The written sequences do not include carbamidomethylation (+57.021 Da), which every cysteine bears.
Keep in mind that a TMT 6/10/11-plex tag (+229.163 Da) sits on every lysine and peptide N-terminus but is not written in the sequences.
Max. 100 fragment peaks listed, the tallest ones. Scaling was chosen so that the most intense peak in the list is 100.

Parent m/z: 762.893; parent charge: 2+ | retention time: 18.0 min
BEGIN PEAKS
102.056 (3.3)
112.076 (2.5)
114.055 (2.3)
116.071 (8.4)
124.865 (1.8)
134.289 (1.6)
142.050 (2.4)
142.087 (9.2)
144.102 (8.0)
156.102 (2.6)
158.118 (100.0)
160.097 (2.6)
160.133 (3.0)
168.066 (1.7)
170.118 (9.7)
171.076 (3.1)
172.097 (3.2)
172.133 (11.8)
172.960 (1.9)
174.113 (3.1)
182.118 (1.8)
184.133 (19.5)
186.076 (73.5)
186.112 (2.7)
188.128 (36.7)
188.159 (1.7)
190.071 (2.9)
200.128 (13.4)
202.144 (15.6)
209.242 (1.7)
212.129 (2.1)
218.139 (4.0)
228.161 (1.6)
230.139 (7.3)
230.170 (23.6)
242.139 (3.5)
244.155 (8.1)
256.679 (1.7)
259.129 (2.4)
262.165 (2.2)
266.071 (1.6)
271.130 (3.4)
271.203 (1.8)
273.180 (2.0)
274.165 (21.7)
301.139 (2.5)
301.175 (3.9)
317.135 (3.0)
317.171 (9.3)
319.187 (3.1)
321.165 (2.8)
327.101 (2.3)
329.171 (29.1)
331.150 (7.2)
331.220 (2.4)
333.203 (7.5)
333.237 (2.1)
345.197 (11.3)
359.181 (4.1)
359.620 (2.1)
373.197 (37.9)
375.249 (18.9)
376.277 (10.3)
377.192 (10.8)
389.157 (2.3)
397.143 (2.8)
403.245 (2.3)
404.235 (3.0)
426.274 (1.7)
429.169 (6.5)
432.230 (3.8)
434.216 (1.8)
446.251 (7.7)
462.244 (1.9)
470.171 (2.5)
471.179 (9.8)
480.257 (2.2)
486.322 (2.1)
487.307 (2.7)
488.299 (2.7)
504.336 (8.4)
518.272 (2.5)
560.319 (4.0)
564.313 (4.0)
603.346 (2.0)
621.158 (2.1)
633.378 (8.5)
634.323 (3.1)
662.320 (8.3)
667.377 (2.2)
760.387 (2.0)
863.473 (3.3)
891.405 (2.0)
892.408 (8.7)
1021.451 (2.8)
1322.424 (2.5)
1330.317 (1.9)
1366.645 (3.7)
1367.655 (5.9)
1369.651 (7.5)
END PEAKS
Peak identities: 376.277 (y1), 504.336 (y2), 633.378 (y3), 863.473 (y5), 345.197 (b1), 432.230 (b2), 662.320 (b4), 892.408 (b6), 1021.451 (b7), 486.322 (y2-18), 487.307 (y2-17), 373.197 (y4-17(2+)), 404.235 (a2), 634.323 (a4), 102.056 (imm E), 230.170 (whole tag)
Peptide call: DSTETEEQK
Posterior probability: 0.90
Modified residues: only the fixed ones; Chemical formula: C57[13C]8H107N13[15N]2O26; Theoretical neutral mass: 1523.7721 Da; Bond coverage: 6 of 8; Protein's organism: Mus musculus; Neutral mass: 1523.771 Da; Order taken from the database: T3-E4, T5-E6

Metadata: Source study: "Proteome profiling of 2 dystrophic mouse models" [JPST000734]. The material is from Mus musculus. Recorded for this sample: strain: C57BL/6 background; material: tibialis anterior muscle; health: mixed: healthy and Duchenne muscular dystrophy models; multiplexed genotypes: wild type, mdx, mdx52 (3 mice each); fraction: IEF fraction 13. The protease used was trypsin. Spectra from Q Exactive, fragmentation method HCD.